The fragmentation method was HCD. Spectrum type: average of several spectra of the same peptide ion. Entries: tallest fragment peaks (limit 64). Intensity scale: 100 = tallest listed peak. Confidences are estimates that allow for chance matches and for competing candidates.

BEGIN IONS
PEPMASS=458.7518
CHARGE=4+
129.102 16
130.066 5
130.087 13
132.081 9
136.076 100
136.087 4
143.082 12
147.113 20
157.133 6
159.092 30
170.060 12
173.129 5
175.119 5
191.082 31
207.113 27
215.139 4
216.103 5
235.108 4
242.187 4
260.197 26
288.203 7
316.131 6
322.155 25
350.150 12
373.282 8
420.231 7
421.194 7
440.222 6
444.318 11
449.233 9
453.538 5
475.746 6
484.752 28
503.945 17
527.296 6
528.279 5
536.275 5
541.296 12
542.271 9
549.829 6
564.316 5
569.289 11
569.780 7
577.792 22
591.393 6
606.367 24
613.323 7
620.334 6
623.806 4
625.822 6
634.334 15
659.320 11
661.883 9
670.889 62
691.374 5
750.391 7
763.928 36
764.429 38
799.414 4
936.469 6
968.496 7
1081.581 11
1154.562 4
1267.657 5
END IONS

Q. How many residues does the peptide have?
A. Peptide length = 15 residues.

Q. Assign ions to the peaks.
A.
- y1, 147.11
- y2, 260.20
- y3, 373.28
- y4, 444.32
- y5, 591.39
- y9(2+), 549.83
- y10(2+), 606.37
- y11(2+), 670.89
- y12(2+), 763.93
- b2, 143.08
- y1-H2O, 129.10
- y1-NH3, 130.09
- y2-H2O, 242.19
- y11-H2O(2+), 661.88
- internal-AY-CO, 207.11
- internal-AY, 235.11
- internal-WE, 316.13
- internal-YW-CO, 322.16
- internal-YW, 350.15
- internal-AYW, 421.19
- internal-WELV, 528.28
- immonium Y, 136.08
- immonium W, 159.09
- y12(2+) iso1, 764.43

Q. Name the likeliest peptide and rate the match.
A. AAYWELVRDHFAILK (99%)

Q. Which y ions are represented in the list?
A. y1, y2, y3, y4, y5, y9, y10, y11 and y12.

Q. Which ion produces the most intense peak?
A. Peak at m/z 136.076, assigned immonium Y: the immonium ion of tyrosine.

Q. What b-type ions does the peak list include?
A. b2.

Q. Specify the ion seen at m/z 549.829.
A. The ion y9(2+) accounts for m/z 549.829: the last 9 residues (VRDHFAILK), charge 2+.